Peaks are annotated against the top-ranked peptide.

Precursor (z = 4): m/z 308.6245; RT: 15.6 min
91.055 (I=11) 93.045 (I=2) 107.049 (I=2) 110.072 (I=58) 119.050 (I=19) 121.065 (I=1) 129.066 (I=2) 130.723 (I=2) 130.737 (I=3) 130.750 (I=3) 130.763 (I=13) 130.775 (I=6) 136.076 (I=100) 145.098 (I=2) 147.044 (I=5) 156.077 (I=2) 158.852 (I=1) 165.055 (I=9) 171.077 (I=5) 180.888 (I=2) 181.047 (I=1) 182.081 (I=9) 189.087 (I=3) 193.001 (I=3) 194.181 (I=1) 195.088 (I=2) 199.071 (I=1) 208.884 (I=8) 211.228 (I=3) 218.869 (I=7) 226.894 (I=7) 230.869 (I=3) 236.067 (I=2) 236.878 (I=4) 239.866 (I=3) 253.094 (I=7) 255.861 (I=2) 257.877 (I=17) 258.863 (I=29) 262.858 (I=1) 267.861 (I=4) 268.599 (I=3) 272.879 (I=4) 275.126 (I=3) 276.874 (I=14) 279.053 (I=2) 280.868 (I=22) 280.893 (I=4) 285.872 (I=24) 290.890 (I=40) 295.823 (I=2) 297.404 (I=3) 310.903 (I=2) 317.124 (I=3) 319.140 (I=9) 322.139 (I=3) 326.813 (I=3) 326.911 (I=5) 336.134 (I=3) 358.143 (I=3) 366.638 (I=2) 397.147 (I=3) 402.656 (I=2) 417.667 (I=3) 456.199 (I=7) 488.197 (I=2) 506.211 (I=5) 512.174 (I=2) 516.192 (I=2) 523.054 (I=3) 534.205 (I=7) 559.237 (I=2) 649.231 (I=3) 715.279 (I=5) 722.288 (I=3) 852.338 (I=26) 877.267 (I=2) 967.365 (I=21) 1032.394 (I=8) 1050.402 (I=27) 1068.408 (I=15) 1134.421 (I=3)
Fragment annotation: y1 +Y 182.08; y2 +H 319.14; y3 +H 456.20; y6 +GSD 715.28; y6^2 358.14; y7 +H 852.34; y8 +D 967.37; y9 +T 1068.41; y9^4 267.86; b9 1050.40; y7-H2O^2 417.67; b9-H2O 1032.39; internal HG 195.09; internal DH 253.09; internal HH 275.13; internal DHGS 397.15; imm(H) 110.07; imm(Y) 136.08
ID: YTDHGSDHHY (firm, 99%)
Mods: none; Monoisotopic mass: 1230.4690 Da; Mass error: -0.1 ppm; Matched intensity: 46%; Backbone bonds with an ion: 7 of 9; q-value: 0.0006; From protein: RNA-binding protein 7 (RBM7, Q9Y580); Protein positions: 219-228; Species: Homo sapiens; Neutral mass: 1230.469 Da; Residues whose order the peaks leave open: G5-D7

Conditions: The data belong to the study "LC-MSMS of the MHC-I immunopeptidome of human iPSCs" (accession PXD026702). The sample analysed here came from Homo sapiens. Sample details: strain: Fibro-iPSC; material: cells; treatment: interferon gamma; dose: 40 ng/mL; time: 72 hours; extract: MHC class I immunoprecipitation (W6/32). These are peptides measured without any protease digest. Mass spectrometer: Q Exactive HF.